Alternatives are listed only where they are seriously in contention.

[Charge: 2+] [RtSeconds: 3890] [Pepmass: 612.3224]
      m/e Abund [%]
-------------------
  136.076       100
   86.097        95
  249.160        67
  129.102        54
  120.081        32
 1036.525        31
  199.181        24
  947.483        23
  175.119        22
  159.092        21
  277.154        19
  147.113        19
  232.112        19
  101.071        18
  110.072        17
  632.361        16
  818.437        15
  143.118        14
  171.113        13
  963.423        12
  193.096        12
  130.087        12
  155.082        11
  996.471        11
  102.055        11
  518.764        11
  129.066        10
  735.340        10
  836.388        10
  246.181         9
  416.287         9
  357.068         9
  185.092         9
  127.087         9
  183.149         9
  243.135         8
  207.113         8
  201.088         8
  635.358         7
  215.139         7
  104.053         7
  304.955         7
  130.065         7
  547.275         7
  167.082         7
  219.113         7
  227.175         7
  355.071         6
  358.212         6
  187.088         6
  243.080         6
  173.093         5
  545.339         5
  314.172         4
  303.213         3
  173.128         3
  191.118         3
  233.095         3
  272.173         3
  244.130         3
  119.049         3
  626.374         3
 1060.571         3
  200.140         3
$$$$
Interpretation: YLEWSEGIVK (strong, 90%)
Modified residues: none | Precursor mass error: +5.6 ppm | Intensity explained: 55% | Cleavages seen: 7 of 9 | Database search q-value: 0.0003 | From protein: GDP-fucose protein O-fucosyltransferase 1 (DPMN_165143, A0A9D4IW36) | Position in protein: 202-211 | Taxon: Dreissena polymorpha
Marked peaks: L/I immonium = 86.097, E immonium = 102.055, y1-H2O = 129.102, y1-NH3 = 130.087, Y immonium = 136.076, internal GI-CO = 143.118, y1 = 147.113, W immonium = 159.092, internal GI = 171.113, internal LE-CO = 215.139, internal LE = 243.135, y2 = 246.181, a2 = 249.160, b2 = 277.154, y4 = 416.287, y6 = 632.361, y7 = 818.437, y8 = 947.483, y9 = 1060.571

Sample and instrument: Species: Dreissena polymorpha. The sample was digested using trypsin. The data come from Q Exactive.